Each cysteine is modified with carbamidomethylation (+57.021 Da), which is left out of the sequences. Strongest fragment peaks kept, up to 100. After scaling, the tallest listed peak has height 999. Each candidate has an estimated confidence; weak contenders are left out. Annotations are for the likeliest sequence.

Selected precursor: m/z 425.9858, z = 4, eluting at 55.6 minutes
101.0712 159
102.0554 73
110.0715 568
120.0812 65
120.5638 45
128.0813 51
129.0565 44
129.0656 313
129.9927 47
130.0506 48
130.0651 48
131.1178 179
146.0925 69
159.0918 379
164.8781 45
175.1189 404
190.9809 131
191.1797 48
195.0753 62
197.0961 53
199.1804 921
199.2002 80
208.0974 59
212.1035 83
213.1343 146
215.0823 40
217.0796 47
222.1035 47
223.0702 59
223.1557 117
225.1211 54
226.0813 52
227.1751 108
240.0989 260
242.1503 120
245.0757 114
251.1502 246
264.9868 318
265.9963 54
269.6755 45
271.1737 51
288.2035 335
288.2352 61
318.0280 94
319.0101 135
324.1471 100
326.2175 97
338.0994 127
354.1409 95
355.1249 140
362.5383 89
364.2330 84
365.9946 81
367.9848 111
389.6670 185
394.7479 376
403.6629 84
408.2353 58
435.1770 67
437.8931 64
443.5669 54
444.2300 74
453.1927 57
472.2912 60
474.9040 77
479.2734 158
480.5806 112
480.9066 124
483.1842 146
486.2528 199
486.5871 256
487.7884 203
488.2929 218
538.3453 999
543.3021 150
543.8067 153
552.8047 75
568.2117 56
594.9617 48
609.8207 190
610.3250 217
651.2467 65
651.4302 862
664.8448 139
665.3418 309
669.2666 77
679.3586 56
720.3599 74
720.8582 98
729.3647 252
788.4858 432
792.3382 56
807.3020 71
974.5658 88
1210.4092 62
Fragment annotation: 101.07 is Q immonium; 102.06 is E immonium; 110.07 is H immonium; 159.09 is W immonium; 175.12 is y1; 199.18 is a2; 213.13 is y3 2+; 217.08 is internal DE-CO; 223.16 is internal HL-CO; 227.18 is b2; 242.15 is internal IQ; 245.08 is internal DE; 251.15 is internal HL; 269.68 is y4 2+; 271.17 is y2-NH3; 288.20 is y2; 324.15 is internal WH; 326.22 is y5 2+; 364.23 is internal HLL; 394.75 is y6 2+; 408.24 is y3-NH3; 479.27 is y7-NH3 2+; 487.79 is y7 2+; 488.29 is y7 2+ isotope; 538.35 is y4; 543.30 is y8-H2O 2+; 543.81 is y8-H2O 2+ isotope; 568.21 is internal DEWH; 609.82 is y9 2+; 610.33 is y9 2+ isotope; 651.43 is y5; 664.84 is y10-H2O 2+; 665.34 is y10-NH3 2+; 729.36 is y11-NH3 2+; 788.49 is y6; 974.57 is y7
Proposed peptides:
  IIQQDEWHLLHLR	0.99
Mods: none; Molecular formula: C78H121N23O20; Theoretical neutral mass: 1699.9158 Da; Mass error: -1.0 ppm; Share of listed intensity explained: 62%; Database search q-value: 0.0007; Protein match: Transmembrane protein 178A (Tmem178a, Q68FV0); Order not fixed by the main ion series: D5-E6

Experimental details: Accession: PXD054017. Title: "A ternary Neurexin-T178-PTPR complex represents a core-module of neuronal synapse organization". Species in the dataset: Mus musculus and Rattus norvegicus. Peptides were generated by digestion with trypsin.